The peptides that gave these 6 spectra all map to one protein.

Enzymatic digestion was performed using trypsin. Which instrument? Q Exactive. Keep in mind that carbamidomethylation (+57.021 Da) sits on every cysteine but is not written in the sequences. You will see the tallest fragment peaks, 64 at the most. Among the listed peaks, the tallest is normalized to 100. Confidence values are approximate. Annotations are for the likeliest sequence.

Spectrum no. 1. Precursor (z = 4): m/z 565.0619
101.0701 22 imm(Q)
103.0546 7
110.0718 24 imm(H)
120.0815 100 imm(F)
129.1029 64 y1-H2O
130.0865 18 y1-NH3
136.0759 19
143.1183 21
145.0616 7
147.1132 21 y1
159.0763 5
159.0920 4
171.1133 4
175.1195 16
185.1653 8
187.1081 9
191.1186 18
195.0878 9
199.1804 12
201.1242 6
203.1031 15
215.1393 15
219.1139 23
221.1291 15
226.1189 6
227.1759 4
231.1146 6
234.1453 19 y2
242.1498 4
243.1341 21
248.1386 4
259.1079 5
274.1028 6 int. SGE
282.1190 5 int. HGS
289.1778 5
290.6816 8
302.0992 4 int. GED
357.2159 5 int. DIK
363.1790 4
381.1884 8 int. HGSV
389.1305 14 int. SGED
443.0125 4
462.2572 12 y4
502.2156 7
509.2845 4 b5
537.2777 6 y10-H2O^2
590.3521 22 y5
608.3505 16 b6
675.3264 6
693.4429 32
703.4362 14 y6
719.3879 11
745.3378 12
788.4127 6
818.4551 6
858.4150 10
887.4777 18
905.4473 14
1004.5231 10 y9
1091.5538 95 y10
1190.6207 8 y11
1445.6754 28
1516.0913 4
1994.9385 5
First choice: VKHGSVIQFAVSGEDIKDLSK
Estimated confidence: confident, 99%

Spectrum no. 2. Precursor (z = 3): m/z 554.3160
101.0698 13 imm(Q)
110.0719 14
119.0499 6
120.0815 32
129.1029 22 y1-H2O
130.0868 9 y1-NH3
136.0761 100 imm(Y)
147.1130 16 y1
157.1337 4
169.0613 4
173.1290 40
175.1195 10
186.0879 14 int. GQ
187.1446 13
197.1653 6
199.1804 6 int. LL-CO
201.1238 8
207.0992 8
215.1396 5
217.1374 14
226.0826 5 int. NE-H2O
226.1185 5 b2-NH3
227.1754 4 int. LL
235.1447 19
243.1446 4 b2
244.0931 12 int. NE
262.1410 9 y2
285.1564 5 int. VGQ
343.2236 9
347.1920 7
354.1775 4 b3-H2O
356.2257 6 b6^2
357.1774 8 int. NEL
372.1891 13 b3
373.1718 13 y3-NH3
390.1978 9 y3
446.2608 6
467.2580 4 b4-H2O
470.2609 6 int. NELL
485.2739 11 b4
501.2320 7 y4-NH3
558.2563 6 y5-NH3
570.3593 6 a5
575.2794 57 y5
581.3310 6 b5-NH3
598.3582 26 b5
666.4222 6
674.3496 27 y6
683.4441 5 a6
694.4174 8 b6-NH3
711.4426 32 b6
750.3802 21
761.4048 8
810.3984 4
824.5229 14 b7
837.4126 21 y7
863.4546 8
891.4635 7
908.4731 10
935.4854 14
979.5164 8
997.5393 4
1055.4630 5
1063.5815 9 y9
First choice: KNELLLIYVGQQDK
Estimated confidence: confident, 99%
Apparently also in the isolation window: SLFTDVVAEK (2+), giving b2 201.1238, y3 347.1920, y4 446.2608, y7 761.4048, y8 908.4731

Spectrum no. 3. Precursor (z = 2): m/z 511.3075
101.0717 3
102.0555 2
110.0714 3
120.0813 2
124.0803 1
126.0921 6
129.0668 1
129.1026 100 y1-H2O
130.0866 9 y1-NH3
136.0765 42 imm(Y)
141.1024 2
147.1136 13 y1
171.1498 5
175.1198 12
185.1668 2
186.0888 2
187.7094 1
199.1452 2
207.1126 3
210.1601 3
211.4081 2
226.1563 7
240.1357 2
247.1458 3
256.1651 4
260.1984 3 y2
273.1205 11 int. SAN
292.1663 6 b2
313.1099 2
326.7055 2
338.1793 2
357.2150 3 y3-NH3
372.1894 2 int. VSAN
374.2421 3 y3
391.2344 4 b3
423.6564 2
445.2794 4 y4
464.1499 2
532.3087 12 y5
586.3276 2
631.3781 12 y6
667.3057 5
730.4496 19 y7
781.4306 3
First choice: YKVVSANLK
Estimated confidence: confident, 99%

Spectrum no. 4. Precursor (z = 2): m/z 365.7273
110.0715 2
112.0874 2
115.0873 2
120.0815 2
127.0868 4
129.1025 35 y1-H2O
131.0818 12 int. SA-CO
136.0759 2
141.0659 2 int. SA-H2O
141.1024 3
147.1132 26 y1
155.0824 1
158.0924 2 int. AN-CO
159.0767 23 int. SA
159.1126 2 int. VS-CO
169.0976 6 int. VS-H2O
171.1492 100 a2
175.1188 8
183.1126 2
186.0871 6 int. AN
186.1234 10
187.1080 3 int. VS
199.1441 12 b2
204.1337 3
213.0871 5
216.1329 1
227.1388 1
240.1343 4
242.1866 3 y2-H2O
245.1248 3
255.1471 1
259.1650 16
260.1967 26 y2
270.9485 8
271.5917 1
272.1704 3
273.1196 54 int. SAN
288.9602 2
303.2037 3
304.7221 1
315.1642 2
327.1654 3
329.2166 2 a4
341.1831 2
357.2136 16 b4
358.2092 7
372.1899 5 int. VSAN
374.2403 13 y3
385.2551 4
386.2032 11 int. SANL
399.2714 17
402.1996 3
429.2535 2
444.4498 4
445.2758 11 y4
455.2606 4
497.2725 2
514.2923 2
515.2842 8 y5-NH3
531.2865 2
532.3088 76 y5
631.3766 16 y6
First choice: VVSANLK
Estimated confidence: confident, 99%

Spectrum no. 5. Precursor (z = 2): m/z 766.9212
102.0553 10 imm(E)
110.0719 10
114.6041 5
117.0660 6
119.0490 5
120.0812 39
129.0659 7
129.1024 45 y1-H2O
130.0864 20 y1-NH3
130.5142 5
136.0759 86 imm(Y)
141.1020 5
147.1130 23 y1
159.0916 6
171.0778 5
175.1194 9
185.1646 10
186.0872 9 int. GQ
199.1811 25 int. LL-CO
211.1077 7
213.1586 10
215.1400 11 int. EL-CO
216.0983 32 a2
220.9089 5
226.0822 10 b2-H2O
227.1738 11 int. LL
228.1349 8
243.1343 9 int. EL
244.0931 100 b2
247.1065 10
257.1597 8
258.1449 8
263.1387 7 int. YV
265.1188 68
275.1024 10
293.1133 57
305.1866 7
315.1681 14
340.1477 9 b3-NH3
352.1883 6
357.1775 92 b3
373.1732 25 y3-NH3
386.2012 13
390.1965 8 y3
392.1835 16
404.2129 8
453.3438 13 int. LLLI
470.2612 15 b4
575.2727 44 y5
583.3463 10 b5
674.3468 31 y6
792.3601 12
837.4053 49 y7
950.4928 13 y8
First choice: NELLLIYVGQQDK
Estimated confidence: confident, 99%

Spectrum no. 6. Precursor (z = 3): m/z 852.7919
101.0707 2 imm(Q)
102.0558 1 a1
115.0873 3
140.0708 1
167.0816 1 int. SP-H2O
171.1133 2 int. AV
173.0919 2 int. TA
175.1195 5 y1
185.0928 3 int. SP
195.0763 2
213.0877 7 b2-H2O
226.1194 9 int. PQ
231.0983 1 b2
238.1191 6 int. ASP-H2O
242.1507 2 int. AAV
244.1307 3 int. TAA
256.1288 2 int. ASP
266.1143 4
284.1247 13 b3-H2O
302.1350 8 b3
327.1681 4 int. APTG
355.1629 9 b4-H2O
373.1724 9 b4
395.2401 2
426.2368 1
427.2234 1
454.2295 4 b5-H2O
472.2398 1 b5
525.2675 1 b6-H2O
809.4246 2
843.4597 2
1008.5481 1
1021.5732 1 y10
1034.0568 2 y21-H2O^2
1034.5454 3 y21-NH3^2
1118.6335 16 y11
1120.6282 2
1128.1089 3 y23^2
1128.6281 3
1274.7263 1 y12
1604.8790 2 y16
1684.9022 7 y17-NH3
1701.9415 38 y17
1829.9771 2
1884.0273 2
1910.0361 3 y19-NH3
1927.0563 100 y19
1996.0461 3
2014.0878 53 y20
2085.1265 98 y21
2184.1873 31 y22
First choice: ETAAVASPQPSATARPPVQAPTGPVR
Estimated confidence: confident, 99%

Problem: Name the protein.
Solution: Uncharacterized protein (FUT82_10540, A0A0B7GX27, Treponema phagedenis).

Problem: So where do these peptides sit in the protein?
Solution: YKVVSANLK (72-80), VVSANLK (74-80), KNELLLIYVGQQDK (131-144), NELLLIYVGQQDK (132-144), ETAAVASPQPSATARPPVQAPTGPVR (208-233), VKHGSVIQFAVSGEDIKDLSK (292-312).

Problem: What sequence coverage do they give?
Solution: 70 of its 340 residues (21%).